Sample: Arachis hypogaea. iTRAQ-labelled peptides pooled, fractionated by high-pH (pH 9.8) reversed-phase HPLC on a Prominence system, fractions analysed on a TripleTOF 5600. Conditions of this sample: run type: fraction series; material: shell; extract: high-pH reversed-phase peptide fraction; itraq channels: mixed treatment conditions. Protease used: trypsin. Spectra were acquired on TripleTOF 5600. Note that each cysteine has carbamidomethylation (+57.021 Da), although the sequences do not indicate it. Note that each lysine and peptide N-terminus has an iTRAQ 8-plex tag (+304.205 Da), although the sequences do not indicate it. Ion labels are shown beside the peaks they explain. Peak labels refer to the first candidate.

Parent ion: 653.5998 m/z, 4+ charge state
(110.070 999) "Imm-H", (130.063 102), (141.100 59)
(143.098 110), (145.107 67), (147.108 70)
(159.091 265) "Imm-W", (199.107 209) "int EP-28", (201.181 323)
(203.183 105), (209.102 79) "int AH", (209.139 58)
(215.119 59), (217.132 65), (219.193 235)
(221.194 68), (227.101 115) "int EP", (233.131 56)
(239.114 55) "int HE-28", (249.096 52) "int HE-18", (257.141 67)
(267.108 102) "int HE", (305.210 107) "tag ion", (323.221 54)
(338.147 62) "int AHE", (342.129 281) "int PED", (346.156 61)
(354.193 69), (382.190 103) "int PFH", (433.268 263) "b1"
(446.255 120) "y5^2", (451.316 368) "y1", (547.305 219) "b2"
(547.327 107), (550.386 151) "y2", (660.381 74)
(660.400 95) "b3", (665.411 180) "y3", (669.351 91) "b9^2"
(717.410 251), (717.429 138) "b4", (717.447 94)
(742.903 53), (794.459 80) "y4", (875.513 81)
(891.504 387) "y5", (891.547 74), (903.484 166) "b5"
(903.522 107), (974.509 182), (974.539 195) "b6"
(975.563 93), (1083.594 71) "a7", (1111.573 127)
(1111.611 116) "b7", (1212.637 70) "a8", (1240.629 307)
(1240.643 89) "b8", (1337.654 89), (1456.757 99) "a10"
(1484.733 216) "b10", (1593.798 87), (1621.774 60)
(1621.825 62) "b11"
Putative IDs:
* QNLGWAHEPFHVPEDVK, probability 99%
Molecular formula: C106[13C]14H179N31[15N]2O32
Intensity explained: 62%
Cleavages seen: 16 of 16
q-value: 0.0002
Observed mass: 2610.370 Da
Stretches of unproven order: none